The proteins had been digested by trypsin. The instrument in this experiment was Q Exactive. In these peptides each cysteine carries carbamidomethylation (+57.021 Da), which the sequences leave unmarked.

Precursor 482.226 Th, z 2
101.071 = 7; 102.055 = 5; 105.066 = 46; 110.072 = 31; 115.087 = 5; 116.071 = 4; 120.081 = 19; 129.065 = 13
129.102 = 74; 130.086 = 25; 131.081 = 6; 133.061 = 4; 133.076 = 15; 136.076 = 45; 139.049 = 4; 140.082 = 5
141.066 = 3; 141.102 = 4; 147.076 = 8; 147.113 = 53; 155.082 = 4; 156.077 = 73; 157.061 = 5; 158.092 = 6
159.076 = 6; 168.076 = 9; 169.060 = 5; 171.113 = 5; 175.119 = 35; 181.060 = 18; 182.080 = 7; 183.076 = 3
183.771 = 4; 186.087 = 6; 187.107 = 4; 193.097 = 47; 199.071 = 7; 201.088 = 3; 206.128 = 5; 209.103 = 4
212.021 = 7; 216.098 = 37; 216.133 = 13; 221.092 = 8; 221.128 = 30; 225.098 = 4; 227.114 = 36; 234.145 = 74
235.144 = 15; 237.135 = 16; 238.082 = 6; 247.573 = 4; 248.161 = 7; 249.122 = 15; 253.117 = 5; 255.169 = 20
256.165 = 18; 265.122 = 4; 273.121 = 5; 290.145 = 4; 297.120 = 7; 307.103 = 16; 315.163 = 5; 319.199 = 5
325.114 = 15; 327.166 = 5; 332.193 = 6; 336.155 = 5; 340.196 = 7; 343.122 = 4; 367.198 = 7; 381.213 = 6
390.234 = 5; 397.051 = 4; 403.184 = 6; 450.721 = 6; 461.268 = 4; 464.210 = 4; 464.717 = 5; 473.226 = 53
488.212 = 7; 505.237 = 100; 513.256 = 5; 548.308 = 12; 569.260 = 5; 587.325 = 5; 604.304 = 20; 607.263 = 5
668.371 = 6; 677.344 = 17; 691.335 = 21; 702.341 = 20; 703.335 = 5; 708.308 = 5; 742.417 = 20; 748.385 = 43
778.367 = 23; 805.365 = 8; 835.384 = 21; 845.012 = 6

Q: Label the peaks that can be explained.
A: 101.071: a1, 158.092: a2, 168.076: b2-H2O, 169.060: b2-NH3, 175.119: y1, 186.087: b2, 273.121: b3, 290.145: y2, 315.163: VSQ internal, 343.122: b4-NH3, 473.226: p-H2O²⁺, 488.212: y4-NH3, 505.237: y4, 604.304: y5, 691.335: y6, 778.367: y7, 835.384: y8

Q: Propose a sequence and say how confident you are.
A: QGSSVSQDR (99%)

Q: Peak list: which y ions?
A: y1, y2, y4, y5, y6, y7 and y8.

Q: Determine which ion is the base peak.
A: m/z 505.237 is due to y4, that is, the last 4 residues (SQDR), charge 1+.

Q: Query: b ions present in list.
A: b2 and b3.